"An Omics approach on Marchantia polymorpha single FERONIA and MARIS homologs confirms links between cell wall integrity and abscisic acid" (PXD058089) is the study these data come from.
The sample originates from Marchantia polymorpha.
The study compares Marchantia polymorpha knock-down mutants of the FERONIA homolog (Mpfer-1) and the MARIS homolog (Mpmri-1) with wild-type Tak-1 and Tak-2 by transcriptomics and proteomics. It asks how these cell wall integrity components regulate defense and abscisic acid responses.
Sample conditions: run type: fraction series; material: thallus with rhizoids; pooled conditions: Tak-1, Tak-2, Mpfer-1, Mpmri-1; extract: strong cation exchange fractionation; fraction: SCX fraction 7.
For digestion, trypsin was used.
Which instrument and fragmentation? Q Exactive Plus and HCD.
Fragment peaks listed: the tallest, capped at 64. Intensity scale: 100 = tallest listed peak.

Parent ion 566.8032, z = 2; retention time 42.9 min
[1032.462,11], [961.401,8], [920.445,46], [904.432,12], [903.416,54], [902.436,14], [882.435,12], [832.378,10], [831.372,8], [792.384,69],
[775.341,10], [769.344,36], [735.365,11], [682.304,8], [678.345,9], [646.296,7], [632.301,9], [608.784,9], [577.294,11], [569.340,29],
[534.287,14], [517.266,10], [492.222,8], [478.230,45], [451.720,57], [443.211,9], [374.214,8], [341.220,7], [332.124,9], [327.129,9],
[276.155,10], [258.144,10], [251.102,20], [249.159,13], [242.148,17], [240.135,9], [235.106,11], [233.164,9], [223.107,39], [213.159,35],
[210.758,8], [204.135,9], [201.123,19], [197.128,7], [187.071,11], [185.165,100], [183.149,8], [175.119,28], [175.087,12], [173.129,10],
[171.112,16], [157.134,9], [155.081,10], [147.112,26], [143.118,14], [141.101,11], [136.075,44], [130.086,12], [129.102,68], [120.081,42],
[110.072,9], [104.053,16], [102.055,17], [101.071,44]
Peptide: VLQGGTVW[Oxidation]EK
Posterior probability: 0.90
Elemental formula: C51H81N13O16
Theoretical neutral mass: 1131.5924 Da
Intensity explained: 55%
Backbone bonds with an ion: 9 of 9
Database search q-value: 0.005
From protein: coproporphyrinogen oxidase (AXG93_1615s1590, A0A176VWI0)
Position in protein: 157-166
Measured neutral mass: 1131.592 Da
Matched peaks:
| m/z | ion |
|---|---|
| 101.07 | imm Q |
| 102.06 | imm E |
| 129.10 | y1-H2O |
| 130.09 | y1-NH3 |
| 147.11 | y1 |
| 173.13 | internal-TV-CO |
| 185.17 | a2 |
| 201.12 | internal-TV |
| 213.16 | b2 |
| 242.15 | internal-LQ |
| 258.14 | y2-H2O |
| 276.16 | y2 |
| 332.12 | internal-W[Oxidation]E |
| 341.22 | b3 |
| 451.72 | y8-H2O++ |
| 478.23 | y3 |
| 517.27 | y9++ |
| 577.29 | y4 |
| 678.35 | y5 |
| 735.37 | y6 |
| 792.38 | y7 |
| 902.44 | y8-H2O |
| 903.42 | y8-NH3 |
| 920.45 | y8 |